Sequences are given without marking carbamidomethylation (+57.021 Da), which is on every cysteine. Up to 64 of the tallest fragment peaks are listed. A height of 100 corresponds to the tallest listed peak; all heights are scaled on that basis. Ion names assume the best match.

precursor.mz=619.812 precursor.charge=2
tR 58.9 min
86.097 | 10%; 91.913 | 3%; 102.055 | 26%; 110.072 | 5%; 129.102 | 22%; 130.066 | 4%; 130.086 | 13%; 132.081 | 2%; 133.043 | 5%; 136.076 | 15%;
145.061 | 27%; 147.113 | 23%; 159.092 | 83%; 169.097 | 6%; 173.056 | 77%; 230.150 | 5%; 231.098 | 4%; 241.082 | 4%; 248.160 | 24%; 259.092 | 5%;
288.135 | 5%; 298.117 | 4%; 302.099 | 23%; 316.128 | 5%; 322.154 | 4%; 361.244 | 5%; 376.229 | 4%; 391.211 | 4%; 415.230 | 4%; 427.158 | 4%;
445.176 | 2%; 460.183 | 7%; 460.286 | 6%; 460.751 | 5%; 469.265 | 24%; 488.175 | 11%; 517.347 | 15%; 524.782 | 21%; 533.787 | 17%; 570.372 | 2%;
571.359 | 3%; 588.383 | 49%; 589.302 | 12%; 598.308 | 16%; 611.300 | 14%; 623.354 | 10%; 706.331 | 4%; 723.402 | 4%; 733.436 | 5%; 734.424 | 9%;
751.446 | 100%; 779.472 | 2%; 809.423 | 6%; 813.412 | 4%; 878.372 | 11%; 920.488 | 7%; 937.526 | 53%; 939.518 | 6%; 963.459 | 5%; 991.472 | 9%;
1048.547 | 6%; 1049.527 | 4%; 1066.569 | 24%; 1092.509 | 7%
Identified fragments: 147.11 y1 +K; 248.16 y2 +T; 361.24 y3 +I; 517.35 y4 +R; 588.38 y5 +A; 751.45 y6 +Y; 376.23 y6^2; 937.53 y7 +W; 469.27 y7^2; 1066.57 y8 +E; 533.79 y8^2; 173.06 b1 +(+43.01)-E; 302.10 b2 +E; 488.18 b3 +W; 878.37 b6 +YAR; 991.47 b7 +I; 1092.51 b8 +T; 129.10 y1-H2O; 130.09 y1-NH3; 230.15 y2-H2O; 570.37 y5-H2O; 571.36 y5-NH3; 733.44 y6-H2O; 734.42 y6-NH3; 460.75 y7-NH3^2; 1048.55 y8-H2O; 524.78 y8-H2O^2; 145.06 a1; 460.18 a3; 611.30 p-NH3^2; 288.14 internal-EW-CO; 298.12 internal-EW-H2O; 316.13 internal-EW; 391.21 internal-YAR; 86.10 immonium L/I; 102.06 immonium E; 136.08 immonium Y; 159.09 immonium W
Sequence: (+43.01)-EEWYARITK
Certainty: confident
Other candidates: none
Modifications: carbamylation on the N-terminus | Monoisotopic mass: 1237.6091 Da | Cleavages seen: 8 of 8 | From protein: General transcription factor II-I (GTF2I, P78347) | Taxon: Homo sapiens | Precursor neutral mass: 1237.609 Da | Order not shown by the fragments: none

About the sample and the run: Sample species: Homo sapiens. The protein sample was treated with trypsin for digestion. The spectra were recorded with HCD fragmentation.